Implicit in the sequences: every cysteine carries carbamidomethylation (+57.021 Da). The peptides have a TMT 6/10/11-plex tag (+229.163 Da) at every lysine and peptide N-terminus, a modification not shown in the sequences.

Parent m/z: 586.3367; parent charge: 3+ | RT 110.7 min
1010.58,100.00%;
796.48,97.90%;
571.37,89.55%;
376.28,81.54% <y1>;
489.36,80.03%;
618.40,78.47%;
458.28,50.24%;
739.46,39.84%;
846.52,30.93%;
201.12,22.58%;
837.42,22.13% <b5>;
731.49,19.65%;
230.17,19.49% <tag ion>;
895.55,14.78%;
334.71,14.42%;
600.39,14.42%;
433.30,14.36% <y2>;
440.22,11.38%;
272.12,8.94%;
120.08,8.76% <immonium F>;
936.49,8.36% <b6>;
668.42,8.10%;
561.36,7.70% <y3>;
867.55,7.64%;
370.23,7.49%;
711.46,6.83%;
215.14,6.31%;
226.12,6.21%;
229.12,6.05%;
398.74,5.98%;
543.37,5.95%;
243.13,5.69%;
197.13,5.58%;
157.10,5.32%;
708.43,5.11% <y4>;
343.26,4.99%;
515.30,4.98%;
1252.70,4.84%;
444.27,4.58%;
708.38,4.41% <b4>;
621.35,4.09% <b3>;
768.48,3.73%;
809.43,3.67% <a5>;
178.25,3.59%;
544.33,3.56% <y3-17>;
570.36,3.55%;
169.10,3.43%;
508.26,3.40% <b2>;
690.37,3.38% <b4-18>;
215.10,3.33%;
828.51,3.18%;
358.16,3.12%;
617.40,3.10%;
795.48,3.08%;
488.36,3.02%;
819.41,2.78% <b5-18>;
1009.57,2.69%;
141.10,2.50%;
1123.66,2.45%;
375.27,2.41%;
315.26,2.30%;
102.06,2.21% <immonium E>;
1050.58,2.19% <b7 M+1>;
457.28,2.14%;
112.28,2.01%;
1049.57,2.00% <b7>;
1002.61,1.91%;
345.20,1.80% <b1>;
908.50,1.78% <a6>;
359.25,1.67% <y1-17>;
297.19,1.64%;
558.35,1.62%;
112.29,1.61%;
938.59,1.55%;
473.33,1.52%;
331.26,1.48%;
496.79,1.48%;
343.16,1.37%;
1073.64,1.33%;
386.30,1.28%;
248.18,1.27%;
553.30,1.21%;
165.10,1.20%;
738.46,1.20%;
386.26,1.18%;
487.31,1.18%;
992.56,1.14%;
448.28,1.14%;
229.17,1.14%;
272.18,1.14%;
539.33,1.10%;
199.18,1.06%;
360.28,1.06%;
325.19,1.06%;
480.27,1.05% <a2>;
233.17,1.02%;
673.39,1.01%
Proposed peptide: DYLSEVLFQGK - high, 99%
PTMs: only the fixed ones
Elemental formula: C76[13C]8H131N15[15N]2O23
Mass error: +4.0 ppm
Cleavages seen: 10 of 10
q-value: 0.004
Source protein: Uncharacterized protein (Dhaf_0629, B8FV49)
Residues: 301-311

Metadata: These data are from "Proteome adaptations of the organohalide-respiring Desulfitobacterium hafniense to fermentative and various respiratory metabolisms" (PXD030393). The biological material was derived from Desulfitobacterium hafniense DCB-2. The sample: strain: DCB-2; material: cells; extract: OFF-Gel peptide fraction; fraction: 01. Proteins were cut into peptides with trypsin. How were the spectra acquired? On Orbitrap Fusion Lumos, using HCD.